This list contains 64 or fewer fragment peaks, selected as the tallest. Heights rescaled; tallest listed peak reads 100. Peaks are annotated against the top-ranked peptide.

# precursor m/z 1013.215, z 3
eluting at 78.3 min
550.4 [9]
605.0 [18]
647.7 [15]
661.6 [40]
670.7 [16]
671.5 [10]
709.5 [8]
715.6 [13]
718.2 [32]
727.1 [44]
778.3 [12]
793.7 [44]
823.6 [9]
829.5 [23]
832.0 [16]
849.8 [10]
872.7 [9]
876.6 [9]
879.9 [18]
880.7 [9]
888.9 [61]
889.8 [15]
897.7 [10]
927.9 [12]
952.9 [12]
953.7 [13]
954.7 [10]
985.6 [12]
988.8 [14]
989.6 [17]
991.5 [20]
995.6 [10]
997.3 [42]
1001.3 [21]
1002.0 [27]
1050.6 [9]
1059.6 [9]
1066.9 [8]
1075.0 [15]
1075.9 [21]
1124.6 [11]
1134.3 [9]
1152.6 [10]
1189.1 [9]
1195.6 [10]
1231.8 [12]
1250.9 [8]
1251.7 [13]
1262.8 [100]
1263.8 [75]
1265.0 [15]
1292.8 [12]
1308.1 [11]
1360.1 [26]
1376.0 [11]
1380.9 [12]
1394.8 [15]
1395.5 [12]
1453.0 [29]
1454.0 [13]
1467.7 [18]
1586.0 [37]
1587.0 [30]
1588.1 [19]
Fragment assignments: y7 at 661.6 | y9 +YE at 953.7 | y12 +PIV at 1262.8 | y15 +PLL at 1586.0 | y15²⁺ at 793.7 | b8 at 829.5 | b15²⁺ at 727.1 | b17²⁺ +PL at 832.0 | b18²⁺ +L at 888.9 | b23²⁺ at 1189.1 | b12-NH3 at 1152.6 | b15-H2O²⁺ at 718.2 | y9 M+1 at 954.7 | y12 M+1 at 1263.8 | y15 M+1 at 1587.0
Proposed peptides: {"QRGSNASQPDGAGIIPLLPIVYETTIGAAK": 0.90}
Elemental formula: C134H221N37O43
Matched intensity: 44%
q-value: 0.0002
Protein's organism: Trypanosoma brucei
Residues whose order the peaks leave open: Q1-Q8, P9-I15, P16-L17, P19-V21, Y22-E23, T24-K30

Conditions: Species sampled: Trypanosoma brucei brucei TREU927. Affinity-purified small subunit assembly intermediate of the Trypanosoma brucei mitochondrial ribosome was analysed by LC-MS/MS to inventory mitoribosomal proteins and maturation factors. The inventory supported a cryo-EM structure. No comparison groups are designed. Experimental condition: strain: TREU927; material: affinity-purified mitoribosomal small subunit assembly intermediate. Proteins were subjected to digestion with trypsin. Spectra were acquired on LTQ Orbitrap Elite. Expect fragment mass errors of up to 0.5 m/z.